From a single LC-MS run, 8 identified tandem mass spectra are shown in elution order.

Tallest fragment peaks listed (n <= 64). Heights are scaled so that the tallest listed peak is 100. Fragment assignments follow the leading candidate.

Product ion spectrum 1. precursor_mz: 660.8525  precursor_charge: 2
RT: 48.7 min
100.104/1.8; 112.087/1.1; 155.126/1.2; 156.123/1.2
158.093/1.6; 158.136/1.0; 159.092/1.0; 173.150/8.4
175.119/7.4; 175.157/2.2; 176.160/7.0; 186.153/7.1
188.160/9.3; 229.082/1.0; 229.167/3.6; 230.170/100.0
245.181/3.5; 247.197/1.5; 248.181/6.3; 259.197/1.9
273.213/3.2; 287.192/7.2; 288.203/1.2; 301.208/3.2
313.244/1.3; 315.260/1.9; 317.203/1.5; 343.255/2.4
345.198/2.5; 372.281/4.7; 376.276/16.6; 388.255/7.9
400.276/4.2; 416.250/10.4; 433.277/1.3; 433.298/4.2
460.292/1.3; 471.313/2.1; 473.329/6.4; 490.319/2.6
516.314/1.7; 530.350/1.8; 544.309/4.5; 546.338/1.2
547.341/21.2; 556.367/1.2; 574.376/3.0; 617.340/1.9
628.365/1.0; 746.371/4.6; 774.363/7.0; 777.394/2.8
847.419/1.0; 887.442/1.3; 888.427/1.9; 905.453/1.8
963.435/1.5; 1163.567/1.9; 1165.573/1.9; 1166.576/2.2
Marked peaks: 159.092 [W immonium], 230.170 [tag ion], 376.276 [y(1)], 388.255 [a(1)], 416.250 [b(1)], 433.298 [y(2)], 490.319 [y(3)], 516.314 [a(2)], 544.309 [b(2)], 547.341 [y(4)], 774.363 [b(4)], 777.394 [y(6)], 887.442 [y(7)-H2O], 888.427 [y(7)-NH3], 905.453 [y(7)]
Best hit: [+229.1629]-WQDDGGGK[+229.1629]
How sure: confident
Probable second peptide in the scan: [+229.1629]-GIAC[+57.0215]DTPK[+229.1629]/2 at m/z 660.37, with 400.276 [b(2)], 471.313 [b(3)], 473.329 [y(2)], 574.376 [y(3)], 746.371 [b(5)], 847.419 [b(6)]

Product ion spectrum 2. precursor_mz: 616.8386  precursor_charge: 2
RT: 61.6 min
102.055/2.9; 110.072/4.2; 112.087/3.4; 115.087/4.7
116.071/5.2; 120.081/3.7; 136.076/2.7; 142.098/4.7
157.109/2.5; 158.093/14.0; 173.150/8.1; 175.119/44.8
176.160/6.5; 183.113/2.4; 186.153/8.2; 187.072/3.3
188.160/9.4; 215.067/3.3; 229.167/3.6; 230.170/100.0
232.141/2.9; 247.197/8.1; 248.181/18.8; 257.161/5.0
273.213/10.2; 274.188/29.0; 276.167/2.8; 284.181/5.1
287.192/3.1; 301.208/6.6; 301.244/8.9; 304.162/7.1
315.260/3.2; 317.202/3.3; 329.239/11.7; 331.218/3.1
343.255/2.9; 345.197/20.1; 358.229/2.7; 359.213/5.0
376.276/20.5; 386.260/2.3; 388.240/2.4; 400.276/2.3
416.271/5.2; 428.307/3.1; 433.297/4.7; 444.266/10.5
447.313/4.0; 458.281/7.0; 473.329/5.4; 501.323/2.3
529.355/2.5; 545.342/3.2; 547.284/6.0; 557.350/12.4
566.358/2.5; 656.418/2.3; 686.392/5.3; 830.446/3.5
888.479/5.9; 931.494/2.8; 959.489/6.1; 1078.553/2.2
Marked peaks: 102.055 [E immonium], 112.087 [R-NH3 immonium], 157.109 [y(1)-H2O], 158.093 [y(1)-NH3], 175.119 [y(1)], 230.170 [tag ion], 257.161 [y(2)-NH3], 274.188 [y(2)], 317.202 [a(1)], 345.197 [b(1)], 416.271 [a(2)], 444.266 [b(2)], 529.355 [a(3)], 547.284 [y(5)], 557.350 [b(3)], 686.392 [b(4)], 830.446 [b(6)], 888.479 [y(8)], 931.494 [a(7)], 959.489 [b(7)]
Best hit: [+229.1629]-DVLESGEVR
How sure: confident

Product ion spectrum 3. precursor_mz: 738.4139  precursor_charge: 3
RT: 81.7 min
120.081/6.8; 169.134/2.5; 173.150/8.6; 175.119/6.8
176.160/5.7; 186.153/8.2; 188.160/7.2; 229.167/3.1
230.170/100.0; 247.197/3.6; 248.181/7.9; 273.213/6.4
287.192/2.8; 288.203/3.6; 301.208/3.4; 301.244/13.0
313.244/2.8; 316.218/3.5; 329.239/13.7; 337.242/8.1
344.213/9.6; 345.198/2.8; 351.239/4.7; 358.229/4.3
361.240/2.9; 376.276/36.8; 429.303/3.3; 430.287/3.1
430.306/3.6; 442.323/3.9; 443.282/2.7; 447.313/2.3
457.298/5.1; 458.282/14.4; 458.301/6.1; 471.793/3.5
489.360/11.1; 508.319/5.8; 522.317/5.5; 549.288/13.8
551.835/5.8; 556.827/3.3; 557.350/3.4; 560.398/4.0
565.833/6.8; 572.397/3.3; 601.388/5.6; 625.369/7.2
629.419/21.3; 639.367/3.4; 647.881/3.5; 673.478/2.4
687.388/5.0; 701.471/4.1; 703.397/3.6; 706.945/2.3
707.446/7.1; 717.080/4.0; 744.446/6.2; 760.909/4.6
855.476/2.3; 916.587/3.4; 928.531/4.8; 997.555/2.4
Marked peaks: 120.081 [F immonium], 230.170 [tag ion], 316.218 [a(1)], 344.213 [b(1)], 351.239 [b(2)²⁺], 376.276 [y(1)], 443.282 [b(4)²⁺], 471.793 [b(5)²⁺], 489.360 [y(2)], 522.317 [b(6)²⁺], 556.827 [b(7)-H2O²⁺], 565.833 [b(7)²⁺], 572.397 [y(3)-CH4SO], 629.419 [y(4)-CH4SO], 639.367 [b(8)²⁺], 673.478 [a(2)], 701.471 [b(2)], 703.397 [b(9)²⁺], 717.080 [precursor-CH4SO³⁺], 744.446 [y(5)-CH4SO], 760.909 [b(10)²⁺]
Best hit: [+229.1629]-NK[+229.1629]PSGTSFQDGM[+15.9949]LK[+229.1629]
How sure: confident

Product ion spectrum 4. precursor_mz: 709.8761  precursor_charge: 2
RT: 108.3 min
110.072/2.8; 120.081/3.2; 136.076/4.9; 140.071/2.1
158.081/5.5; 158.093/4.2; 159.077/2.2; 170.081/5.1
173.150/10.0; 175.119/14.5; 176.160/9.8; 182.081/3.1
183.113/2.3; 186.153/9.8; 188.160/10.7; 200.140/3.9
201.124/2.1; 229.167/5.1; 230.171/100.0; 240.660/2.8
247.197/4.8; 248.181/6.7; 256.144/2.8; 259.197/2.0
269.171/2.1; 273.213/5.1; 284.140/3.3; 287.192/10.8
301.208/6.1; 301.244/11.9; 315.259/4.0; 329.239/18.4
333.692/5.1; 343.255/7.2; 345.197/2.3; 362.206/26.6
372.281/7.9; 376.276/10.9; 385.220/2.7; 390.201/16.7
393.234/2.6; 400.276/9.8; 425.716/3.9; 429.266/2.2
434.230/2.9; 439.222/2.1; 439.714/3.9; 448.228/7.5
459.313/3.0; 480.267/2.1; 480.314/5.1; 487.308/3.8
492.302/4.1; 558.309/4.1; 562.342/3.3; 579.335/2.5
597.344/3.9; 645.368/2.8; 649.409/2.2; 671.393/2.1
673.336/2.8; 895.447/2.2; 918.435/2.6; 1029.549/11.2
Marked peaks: 158.093 [y(1)-NH3], 175.119 [y(1)], 230.171 [tag ion], 362.206 [a(1)], 385.220 [y(3)-NH3], 390.201 [b(1)], 645.368 [y(6)], 673.336 [b(3)], 918.435 [b(6)], 1029.549 [y(9)]
Best hit: [+229.1629]-C[+57.0215]PWTGSVNIR
How sure: confident

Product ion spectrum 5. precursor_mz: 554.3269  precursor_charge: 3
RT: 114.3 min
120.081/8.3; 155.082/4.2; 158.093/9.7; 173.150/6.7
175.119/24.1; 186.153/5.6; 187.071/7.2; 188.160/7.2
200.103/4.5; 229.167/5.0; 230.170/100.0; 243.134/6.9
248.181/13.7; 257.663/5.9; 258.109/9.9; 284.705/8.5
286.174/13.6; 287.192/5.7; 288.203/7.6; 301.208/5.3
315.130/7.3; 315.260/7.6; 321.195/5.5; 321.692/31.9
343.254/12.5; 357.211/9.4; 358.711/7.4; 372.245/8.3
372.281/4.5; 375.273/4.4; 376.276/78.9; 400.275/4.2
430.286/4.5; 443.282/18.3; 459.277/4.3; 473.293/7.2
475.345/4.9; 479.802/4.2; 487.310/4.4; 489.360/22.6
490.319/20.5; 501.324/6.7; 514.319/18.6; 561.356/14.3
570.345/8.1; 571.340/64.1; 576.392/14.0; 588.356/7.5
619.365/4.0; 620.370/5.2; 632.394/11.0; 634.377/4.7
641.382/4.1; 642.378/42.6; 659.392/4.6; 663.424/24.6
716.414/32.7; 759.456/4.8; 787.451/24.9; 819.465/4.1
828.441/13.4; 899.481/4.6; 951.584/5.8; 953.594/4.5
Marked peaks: 200.103 [int(AAG)], 230.170 [tag ion], 258.109 [int(AAD)], 301.208 [b(1)], 315.130 [int(GAAD)], 372.245 [b(2)], 376.276 [y(1)], 443.282 [b(3)], 489.360 [y(2)], 514.319 [b(4)], 571.340 [b(5)], 576.392 [y(3)], 642.378 [b(6)], 663.424 [y(4)], 828.441 [b(8)], 899.481 [b(9)]
Best hit: [+229.1629]-AAAAGAADAVSSIK[+229.1629]
How sure: confident

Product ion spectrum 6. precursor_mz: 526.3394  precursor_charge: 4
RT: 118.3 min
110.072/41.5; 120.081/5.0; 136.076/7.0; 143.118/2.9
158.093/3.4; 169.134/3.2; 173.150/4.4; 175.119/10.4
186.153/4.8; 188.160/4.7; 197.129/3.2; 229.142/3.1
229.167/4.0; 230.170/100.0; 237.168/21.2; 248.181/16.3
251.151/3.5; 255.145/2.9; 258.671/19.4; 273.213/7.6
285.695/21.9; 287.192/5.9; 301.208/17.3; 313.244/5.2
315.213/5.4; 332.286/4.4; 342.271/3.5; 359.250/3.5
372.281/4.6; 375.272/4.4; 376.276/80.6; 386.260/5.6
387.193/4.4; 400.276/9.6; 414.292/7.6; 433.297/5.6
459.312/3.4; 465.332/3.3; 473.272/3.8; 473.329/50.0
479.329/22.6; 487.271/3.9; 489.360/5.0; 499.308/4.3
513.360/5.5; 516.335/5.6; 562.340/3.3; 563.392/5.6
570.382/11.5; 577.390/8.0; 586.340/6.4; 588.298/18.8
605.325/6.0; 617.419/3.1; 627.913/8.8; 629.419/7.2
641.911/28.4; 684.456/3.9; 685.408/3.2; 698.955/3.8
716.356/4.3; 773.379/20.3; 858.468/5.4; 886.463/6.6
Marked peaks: 110.072 [H immonium], 169.134 [int(PV-CO)], 197.129 [int(PV)], 230.170 [tag ion], 237.168 [y(2)²⁺], 251.151 [int(LH)], 273.213 [a(1)], 285.695 [y(3)²⁺], 301.208 [b(1)], 359.250 [y(1)-NH3], 372.281 [a(2)], 376.276 [y(1)], 400.276 [b(2)], 473.329 [y(2)], 479.329 [b(5)²⁺], 513.360 [b(3)], 570.382 [y(3)], 577.390 [b(7)²⁺], 641.911 [b(8)²⁺]
Best hit: [+229.1629]-AVLSK[+229.1629]PVELHPPK[+229.1629]
How sure: confident

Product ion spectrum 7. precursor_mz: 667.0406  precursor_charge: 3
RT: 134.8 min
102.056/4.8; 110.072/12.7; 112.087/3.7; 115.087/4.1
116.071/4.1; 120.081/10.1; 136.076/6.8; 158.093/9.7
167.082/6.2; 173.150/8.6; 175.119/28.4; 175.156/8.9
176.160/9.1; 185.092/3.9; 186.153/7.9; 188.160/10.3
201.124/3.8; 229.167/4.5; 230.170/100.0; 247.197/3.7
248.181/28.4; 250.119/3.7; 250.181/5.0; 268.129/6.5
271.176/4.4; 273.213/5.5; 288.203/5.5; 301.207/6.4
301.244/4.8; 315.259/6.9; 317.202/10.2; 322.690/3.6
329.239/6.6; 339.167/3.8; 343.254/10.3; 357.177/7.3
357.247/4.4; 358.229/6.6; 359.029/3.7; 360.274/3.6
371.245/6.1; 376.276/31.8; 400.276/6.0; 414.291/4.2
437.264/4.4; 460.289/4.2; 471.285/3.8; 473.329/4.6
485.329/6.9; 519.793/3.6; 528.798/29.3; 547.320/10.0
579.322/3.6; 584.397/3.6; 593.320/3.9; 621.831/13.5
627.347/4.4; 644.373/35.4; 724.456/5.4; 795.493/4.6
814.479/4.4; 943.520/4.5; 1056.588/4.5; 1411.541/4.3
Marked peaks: 102.056 [E immonium], 112.087 [R-NH3 immonium], 158.093 [y(1)-NH3], 175.119 [y(1)], 230.170 [tag ion], 250.181 [b(2)²⁺], 271.176 [y(2)-NH3], 288.203 [y(2)], 315.259 [a(1)], 322.690 [y(6)²⁺], 343.254 [b(1)], 357.177 [int(PSTA)], 371.245 [b(4)²⁺], 460.289 [y(4)], 471.285 [b(6)²⁺], 519.793 [b(7)-H2O²⁺], 528.798 [b(7)²⁺], 547.320 [y(5)], 593.320 [b(8)²⁺], 621.831 [b(9)²⁺], 627.347 [y(6)-NH3], 644.373 [y(6)], 724.456 [b(4)-NH3], 795.493 [b(5)-NH3], 814.479 [y(8)], 943.520 [y(9)], 1056.588 [b(7)]
Best hit: [+229.1629]-IRLEAEDEGIPSTAIR
How sure: confident

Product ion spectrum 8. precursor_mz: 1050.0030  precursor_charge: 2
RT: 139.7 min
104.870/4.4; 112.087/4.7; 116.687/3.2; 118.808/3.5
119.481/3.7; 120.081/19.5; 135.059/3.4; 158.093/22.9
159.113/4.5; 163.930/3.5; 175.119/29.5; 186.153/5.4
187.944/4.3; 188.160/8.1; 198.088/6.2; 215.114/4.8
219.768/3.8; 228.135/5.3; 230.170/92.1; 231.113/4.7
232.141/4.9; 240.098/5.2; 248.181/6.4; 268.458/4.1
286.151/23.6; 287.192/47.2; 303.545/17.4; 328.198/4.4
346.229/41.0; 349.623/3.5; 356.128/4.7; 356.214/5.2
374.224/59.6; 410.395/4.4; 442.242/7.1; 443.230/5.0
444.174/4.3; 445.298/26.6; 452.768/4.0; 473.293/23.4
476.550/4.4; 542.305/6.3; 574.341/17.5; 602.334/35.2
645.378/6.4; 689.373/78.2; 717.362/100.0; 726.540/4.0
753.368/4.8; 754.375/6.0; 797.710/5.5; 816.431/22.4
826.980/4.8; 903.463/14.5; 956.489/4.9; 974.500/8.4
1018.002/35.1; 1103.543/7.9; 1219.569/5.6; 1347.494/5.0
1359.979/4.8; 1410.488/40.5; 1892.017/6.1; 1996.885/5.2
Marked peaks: 112.087 [R-NH3 immonium], 120.081 [F immonium], 158.093 [y(1)-NH3], 175.119 [y(1)], 215.114 [y(2)-NH3], 228.135 [int(NL)], 230.170 [tag ion], 232.141 [y(2)], 287.192 [b(1)], 328.198 [y(3)-NH3], 346.229 [a(2)], 356.214 [b(2)-H2O], 374.224 [b(2)], 442.242 [y(4)-NH3], 444.174 [int(AEQD)], 445.298 [a(3)], 473.293 [b(3)], 542.305 [y(5)-CH4SO], 574.341 [a(4)], 602.334 [b(4)], 689.373 [y(6)-CH4SO], 717.362 [b(5)], 753.368 [y(6)], 816.431 [b(6)], 903.463 [b(7)], 956.489 [b(8)-H2O], 974.500 [b(8)], 1018.002 [precursor-CH4SO²⁺], 1103.543 [b(9)], 1219.569 [y(11)-CH4SO]
Best hit: [+229.1629]-GSVEDVSAEQDFM[+15.9949]NLGR
How sure: confident

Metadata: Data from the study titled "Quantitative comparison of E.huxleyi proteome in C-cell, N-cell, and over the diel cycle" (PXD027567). Organism of origin: Emiliania huxleyi. Digestion: trypsin. Data were collected with HCD fragmentation on Q Exactive HF.